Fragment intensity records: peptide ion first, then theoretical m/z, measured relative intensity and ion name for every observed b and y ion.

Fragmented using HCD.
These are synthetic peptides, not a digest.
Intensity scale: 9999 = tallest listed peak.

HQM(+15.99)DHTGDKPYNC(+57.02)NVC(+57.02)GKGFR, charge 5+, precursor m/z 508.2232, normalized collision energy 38
175.119 | 3747 y1
254.156 | 441 y4^2
266.125 | 3408 b2
282.666 | 596 y5^2
322.187 | 944 y2
333.127 | 1488 b5^2
362.682 | 1914 y6^2
379.209 | 9999 y3
383.650 | 477 b6^2
388.501 | 305 b10^3
412.216 | 766 y7^2
469.237 | 460 y8^2
469.675 | 1754 b8^2
507.304 | 2229 y4
528.187 | 1543 b4
533.722 | 835 b9^2
534.214 | 468 b13^3
549.253 | 1944 y9^2
564.325 | 8739 y5
572.228 | 398 b14^3
605.251 | 281 b15^3
606.274 | 1413 y10^2
663.780 | 422 b11^2
665.246 | 749 b5
687.806 | 655 y11^2
724.356 | 9633 y6
736.332 | 1981 y12^2
823.424 | 2020 y7
937.467 | 1700 y8
1097.498 | 660 y9
1211.541 | 319 y10
1374.604 | 327 y11

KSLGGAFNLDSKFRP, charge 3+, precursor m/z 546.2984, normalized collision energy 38
116.071 | 1425 y1
210.124 | 143 y3^2
216.134 | 1826 b2
272.172 | 1799 y2
274.171 | 422 y4^2
317.687 | 2229 y5^2
329.218 | 577 b3
375.201 | 1046 y6^2
419.240 | 6615 y3
431.743 | 744 y7^2
443.261 | 750 b5
488.764 | 835 y8^2
514.298 | 3997 b6
547.335 | 2122 y4
562.298 | 1093 y9^2
597.817 | 616 y10^2
626.328 | 737 y11^2
634.367 | 9805 y5
654.838 | 1899 y12^2
661.367 | 2799 b7
711.380 | 568 y13^2
749.394 | 9999 y6
754.896 | 655 y14^2
775.410 | 2601 b8
862.478 | 3666 y7
976.521 | 3582 y8
1003.521 | 386 b10
1123.589 | 1653 y9
1194.627 | 494 y10
1251.648 | 299 y11
1308.670 | 1041 y12

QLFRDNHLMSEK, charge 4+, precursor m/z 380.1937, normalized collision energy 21
147.113 | 1975 y1
242.150 | 244 b2
304.160 | 873 y5^2
363.187 | 2575 y3
372.689 | 284 y6^2
377.185 | 8837 y9^3
426.208 | 9999 y10^3
429.711 | 2225 y7^2
456.228 | 331 b7^2
457.887 | 867 b11^3
463.903 | 1880 y11^3
487.224 | 923 y8^2
494.228 | 3640 y4
607.312 | 1390 y5

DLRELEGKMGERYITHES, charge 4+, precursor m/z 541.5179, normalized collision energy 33
106.050 | 4509 y1
229.118 | 1656 b2
235.092 | 621 y2
257.635 | 713 b4^2
372.151 | 2052 y3
378.698 | 441 b6^2
385.219 | 829 b3
450.887 | 762 y11^3
469.894 | 5912 y12^3
472.242 | 2013 b12^3
473.199 | 1164 y4
514.262 | 5361 b4
526.596 | 725 b13^3
536.776 | 1302 b9^2
546.259 | 4570 y9^2
550.603 | 1026 y14^3
564.291 | 1211 b14^3
565.287 | 674 b10^2
597.973 | 4494 b15^3
611.780 | 9999 y10^2
627.346 | 4443 b5
643.660 | 5585 b16^3
675.827 | 752 y11^2
704.338 | 4804 y12^2
756.389 | 7831 b6
768.859 | 1146 y13^2
813.410 | 2932 b7
845.933 | 865 b14^2
896.457 | 4204 b15^2
941.505 | 765 b8

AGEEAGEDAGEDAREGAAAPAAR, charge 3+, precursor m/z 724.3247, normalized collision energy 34
129.066 | 1230 b2
175.119 | 1153 y1
258.108 | 2228 b3
387.151 | 980 b4
414.246 | 636 y4
458.188 | 340 b5
485.283 | 468 y5
520.783 | 5244 y11^2
556.320 | 211 y6
578.297 | 890 y12^2
627.357 | 392 y7
642.818 | 253 y13^2
644.252 | 165 b7
671.329 | 2561 y14^2
684.379 | 498 y8
706.847 | 5527 y15^2
764.361 | 4433 y16^2
813.421 | 391 y9
828.882 | 1671 y17^2
857.393 | 9999 y18^2
892.912 | 6640 y19^2
957.433 | 1798 y20^2
1021.954 | 169 y21^2
1050.465 | 248 y22^2

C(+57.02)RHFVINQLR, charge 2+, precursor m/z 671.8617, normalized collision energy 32
175.119 | 9999 y1
288.203 | 1244 y2
317.139 | 4953 b2
454.198 | 1716 b3
464.235 | 2201 b7^2
513.796 | 4458 y8^2
528.264 | 3874 b8^2
530.305 | 2181 y4
584.806 | 1673 b9^2
601.266 | 1539 b4
643.389 | 2751 y5
700.335 | 2610 b5
742.457 | 3730 y6
813.419 | 1809 b6
889.525 | 5195 y7
927.462 | 1514 b7
1026.584 | 8959 y8
1055.520 | 1055 b8
1168.604 | 2636 b9

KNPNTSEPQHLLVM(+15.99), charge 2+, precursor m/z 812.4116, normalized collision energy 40
166.053 | 9999 y1
243.145 | 4860 b2
265.122 | 4846 y2
340.198 | 315 b3
378.206 | 599 y3
491.290 | 349 y4
555.289 | 325 b5
567.270 | 2536 b10^2
623.812 | 417 b11^2
628.349 | 1140 y5
771.363 | 3031 b7
853.460 | 1257 y7
868.416 | 440 b8
996.474 | 4343 b9
1133.533 | 395 b10

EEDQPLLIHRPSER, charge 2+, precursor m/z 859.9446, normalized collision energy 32
175.119 | 2287 y1
259.092 | 340 b2
304.162 | 163 y2
374.119 | 202 b3
447.749 | 120 y7^2
488.246 | 2054 y4
502.178 | 153 b4
560.833 | 120 y9^2
599.231 | 144 b5
609.359 | 1776 y10^2
644.347 | 240 y5
673.389 | 9999 y11^2
712.315 | 291 b6
730.902 | 1236 y12^2
781.406 | 551 y6
795.423 | 1094 y13^2
825.399 | 297 b7
894.490 | 296 y7
1007.574 | 215 y8
1075.542 | 176 b9
1231.643 | 410 b10
1544.770 | 504 b13

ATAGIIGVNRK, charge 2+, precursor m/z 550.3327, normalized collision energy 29
147.113 | 381 y1
173.092 | 1265 b2
244.129 | 71 b3
287.177 | 45 y5^2
301.151 | 3066 b4
303.214 | 121 y2
343.719 | 655 y6^2
400.261 | 319 y7^2
414.235 | 2320 b5
417.257 | 847 y3
428.772 | 1916 y8^2
464.290 | 3471 y9^2
477.280 | 55 b10^2
514.814 | 1307 y10^2
516.325 | 821 y4
527.319 | 424 b6
573.347 | 8207 y5
584.340 | 111 b7
683.409 | 57 b8
686.431 | 9999 y6
799.515 | 1186 y7
856.536 | 2724 y8
927.573 | 2485 y9
1028.621 | 57 y10